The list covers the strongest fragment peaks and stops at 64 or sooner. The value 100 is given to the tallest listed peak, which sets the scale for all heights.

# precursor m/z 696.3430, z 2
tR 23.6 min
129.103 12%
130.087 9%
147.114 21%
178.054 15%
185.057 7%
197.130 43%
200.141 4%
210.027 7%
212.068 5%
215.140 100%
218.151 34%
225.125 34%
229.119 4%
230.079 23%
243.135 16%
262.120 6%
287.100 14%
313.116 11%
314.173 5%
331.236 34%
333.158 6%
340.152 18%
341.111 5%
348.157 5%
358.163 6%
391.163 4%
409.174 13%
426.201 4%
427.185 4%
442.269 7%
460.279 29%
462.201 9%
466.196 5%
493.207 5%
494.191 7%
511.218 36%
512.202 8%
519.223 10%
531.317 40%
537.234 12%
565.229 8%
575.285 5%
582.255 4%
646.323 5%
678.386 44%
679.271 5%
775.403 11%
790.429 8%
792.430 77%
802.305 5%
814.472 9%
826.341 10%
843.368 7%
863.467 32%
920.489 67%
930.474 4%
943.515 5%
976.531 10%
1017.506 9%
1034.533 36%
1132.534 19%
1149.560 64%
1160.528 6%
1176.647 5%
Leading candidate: ELDNGANFAELAK 99%
Mods: none
Formula: C60H94N16O22
Monoisotopic mass: 1390.6729 Da
Precursor error: -1.0 ppm
Cleavages seen: 11 of 12
Neutral mass: 1390.671 Da
Residues whose order the peaks leave open: E1-L2
Marked peaks: 129.103 [y1-H2O] | 130.087 [y1-NH3] | 147.114 [y1] | 200.141 [y2-H2O] | 215.140 [a2] | 218.151 [y2] | 225.125 [b2-H2O] | 229.119 [LD internal] | 230.079 [DN internal] | 243.135 [b2] | 262.120 [NF internal] | 287.100 [DNG internal] | 314.173 [AEL internal] | 331.236 [y3] | 333.158 [ANF internal] | 340.152 [b3-H2O] | 348.157 [FAE internal] | 358.163 [b3] | 442.269 [y4-H2O] | 460.279 [y4] | 462.201 [NFAE internal] | 511.218 [b5-H2O] | 512.202 [b5-NH3] | 531.317 [y5] | 575.285 [y11^2] | 582.255 [b6-H2O] | 678.386 [y6] | 775.403 [y7-NH3] | 792.430 [y7] | 843.368 [b8-H2O] | 863.467 [y8] | 920.489 [y9] | 1017.506 [y10-NH3] | 1034.533 [y10] | 1132.534 [y11-NH3] | 1149.560 [y11]

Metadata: The sample derives from Candidatus Kuenenia stuttgartensis. Experimental condition: run type: fraction series; strain: CSTR1; material: cell extract; extract: size exclusion fraction F17 (0.5 mL); fraction: F17. Enzyme: trypsin. Instrument: Orbitrap Fusion (fragmentation by HCD).